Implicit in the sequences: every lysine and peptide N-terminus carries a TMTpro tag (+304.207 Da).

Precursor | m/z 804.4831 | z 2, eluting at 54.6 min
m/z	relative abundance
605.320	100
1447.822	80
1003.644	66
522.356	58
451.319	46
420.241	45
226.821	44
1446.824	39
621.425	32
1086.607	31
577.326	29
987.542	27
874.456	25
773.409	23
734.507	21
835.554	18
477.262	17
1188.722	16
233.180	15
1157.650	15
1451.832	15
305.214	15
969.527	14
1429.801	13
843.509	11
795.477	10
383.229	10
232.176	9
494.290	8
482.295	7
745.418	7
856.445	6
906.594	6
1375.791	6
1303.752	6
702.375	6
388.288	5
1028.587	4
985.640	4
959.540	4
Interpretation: DGQPATLVAK
Confidence: confident, 99%
Alternatives: -
Modified residues: only the fixed ones | Chemical formula: C59[13C]14H124N14[15N]4O21 | Backbone bonds with an ion: 9 of 9 | Order not shown by the fragments: none
Labelled peaks:
451.32 y1
522.36 y2
621.43 y3
734.51 y4
835.55 y5
906.59 y6
1003.64 y7
1188.72 y9
420.24 b1
477.26 b2
605.32 b3
702.38 b4
773.41 b5
874.46 b6
987.54 b7
1086.61 b8
1157.65 b9
985.64 y7-H2O
856.45 b6-H2O
969.53 b7-H2O
577.33 a3
745.42 a5
959.54 a7
795.48 p-H2O^2
383.23 int(PATL)
482.30 int(PATLV)
305.21 intact tag

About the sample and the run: Digest: trypsin. Acquisition instrument: Orbitrap Fusion Lumos.